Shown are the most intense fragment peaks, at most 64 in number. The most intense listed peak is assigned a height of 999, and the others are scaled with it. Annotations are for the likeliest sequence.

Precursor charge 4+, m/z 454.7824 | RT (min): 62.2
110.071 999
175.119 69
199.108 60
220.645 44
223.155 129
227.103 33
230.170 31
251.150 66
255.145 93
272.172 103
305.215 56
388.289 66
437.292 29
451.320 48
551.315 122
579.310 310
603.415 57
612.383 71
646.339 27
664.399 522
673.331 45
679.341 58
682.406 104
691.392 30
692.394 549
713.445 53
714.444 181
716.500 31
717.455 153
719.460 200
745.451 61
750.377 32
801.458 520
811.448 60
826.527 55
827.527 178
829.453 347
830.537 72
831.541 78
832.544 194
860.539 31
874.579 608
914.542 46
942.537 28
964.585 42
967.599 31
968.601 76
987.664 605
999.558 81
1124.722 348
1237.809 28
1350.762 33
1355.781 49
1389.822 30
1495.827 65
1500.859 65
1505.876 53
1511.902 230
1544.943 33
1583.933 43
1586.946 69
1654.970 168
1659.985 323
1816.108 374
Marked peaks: 110.071 immonium H; 175.119 y1; 223.155 internal LH-CO; 251.150 internal LH; 255.145 y2-NH3; 272.172 y2; 305.215 whole tag; 551.315 a2; 579.310 b2; 603.415 internal GLK[+304.2071]; 664.399 a3; 692.394 b3; 716.500 internal IGLK[+304.2071]; 801.458 a4; 811.448 b4-H2O; 829.453 b4; 874.579 y5; 914.542 a5; 942.537 b5; 987.664 y6; 999.558 b6; 1124.722 y7; 1237.809 y8; 1544.943 b8; 1816.108 prec
Putative peptide: [+304.2071]-Q[-17.0265]YLHIGLK[+304.2071]PR, likely, 75%
Precursor neutral mass: 1815.100 Da

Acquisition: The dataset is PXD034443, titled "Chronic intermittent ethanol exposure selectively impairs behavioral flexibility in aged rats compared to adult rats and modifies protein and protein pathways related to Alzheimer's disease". Source species: Rattus norvegicus. Sample details: material: hippocampus; time: young adult (8 weeks old at start); tmt mix: ethanol gavage and water gavage rats; fraction: 1. Proteins were subjected to digestion with trypsin. Recorded on Q Exactive HF.